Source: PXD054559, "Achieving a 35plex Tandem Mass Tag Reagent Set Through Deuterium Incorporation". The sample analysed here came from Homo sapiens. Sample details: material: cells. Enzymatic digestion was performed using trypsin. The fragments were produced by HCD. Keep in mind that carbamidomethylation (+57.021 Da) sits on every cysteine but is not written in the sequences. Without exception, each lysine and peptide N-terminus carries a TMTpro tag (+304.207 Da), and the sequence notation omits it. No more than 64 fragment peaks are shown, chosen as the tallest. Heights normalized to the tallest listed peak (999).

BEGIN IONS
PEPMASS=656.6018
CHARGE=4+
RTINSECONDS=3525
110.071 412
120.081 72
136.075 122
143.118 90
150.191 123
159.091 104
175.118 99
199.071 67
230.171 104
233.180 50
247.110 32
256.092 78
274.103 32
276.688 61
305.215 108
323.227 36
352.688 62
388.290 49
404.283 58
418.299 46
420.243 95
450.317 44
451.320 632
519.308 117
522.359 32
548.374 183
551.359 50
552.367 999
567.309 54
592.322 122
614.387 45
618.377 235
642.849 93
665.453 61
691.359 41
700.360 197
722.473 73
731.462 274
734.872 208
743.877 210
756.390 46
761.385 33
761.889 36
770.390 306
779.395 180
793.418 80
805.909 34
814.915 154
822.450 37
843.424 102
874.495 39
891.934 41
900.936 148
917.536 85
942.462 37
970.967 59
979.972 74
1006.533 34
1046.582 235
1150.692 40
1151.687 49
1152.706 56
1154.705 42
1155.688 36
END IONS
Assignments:
- 552.367: y2
- 451.320: y1
- 110.071: imm H
- 770.390: b11-H2O++
- 731.462: b4
- 1046.582: b6
- 618.377: b3
- 743.877: b10++
- 734.872: b10-H2O++
- 700.360: b9++
- 779.395: b11++
- 814.915: b12++
- 900.936: b14++
- 592.322: b7++
- 519.308: b2
- 305.215: whole tag
- 159.091: imm W
- 843.424: b13++
- 420.243: b1
- 642.849: b8++
- 917.536: b5
- 256.092: internal-DSA-H2O
- 979.972: b16++
- 722.473: y4
- 276.688: y2++
- 665.453: y3
- 970.967: b16-H2O++
- 691.359: b9-H2O++
- 891.934: b14-H2O++
- 942.462: b15-H2O++
- 805.909: b12-H2O++
- 274.103: internal-DSA
Putative IDs:
  DVVIWEHTDSAAGDTGITK (prob. 99%)
Calculated mass: 2622.3786 Da; Error: -0.2 ppm; Bonds covered: 18 of 18; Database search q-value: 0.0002; Protein match: Terminal uridylyltransferase 7 (TUT7, Q5VYS8); Location: 505-523; Protein's organism: Homo sapiens; Residues whose order the peaks leave open: none